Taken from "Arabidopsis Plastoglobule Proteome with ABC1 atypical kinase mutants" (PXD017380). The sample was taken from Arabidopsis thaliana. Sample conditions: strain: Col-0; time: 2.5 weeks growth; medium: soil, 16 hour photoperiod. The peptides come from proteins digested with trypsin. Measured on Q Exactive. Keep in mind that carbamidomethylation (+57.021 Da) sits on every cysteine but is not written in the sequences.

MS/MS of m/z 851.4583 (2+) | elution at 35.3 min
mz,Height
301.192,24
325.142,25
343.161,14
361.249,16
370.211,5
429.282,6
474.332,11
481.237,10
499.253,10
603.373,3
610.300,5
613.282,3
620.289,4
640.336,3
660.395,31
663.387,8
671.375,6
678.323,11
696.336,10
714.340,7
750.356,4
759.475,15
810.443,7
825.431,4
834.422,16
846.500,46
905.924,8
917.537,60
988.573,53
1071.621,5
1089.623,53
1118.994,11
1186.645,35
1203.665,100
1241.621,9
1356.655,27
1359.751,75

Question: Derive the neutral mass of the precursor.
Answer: Applying (m/z − 1.00728) × 2 yields 1700.902 Da.

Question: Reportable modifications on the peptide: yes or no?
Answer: Yes - formylation on K4.

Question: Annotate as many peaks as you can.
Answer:
343.161: b3
361.249: y3
370.211: NVK[Formyl] internal
474.332: y4
481.237: b4-H2O
499.253: b4
603.373: y5
660.395: y6
671.375: y13-H2O(2+)
696.336: b6-H2O
714.340: b6
759.475: y7
846.500: y8
917.537: y9
988.573: y10
1071.621: y11-H2O
1089.623: y11
1186.645: y12-NH3
1203.665: y12
1359.751: y13

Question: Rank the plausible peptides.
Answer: ENVK[Formyl]NTAASVGEITLK
Chance of being right: 90%
Alternative assignments: none close

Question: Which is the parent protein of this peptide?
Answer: Oxygen-evolving enhancer protein 1-1, chloroplastic (PSBO1, P23321), residues 273 to 288 (not unique: other genes encoding it, 5).

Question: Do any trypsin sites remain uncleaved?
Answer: The peptide contains none.

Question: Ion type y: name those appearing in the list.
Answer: y3, y4, y5, y6, y7, y8, y9, y10, y11, y12 and y13.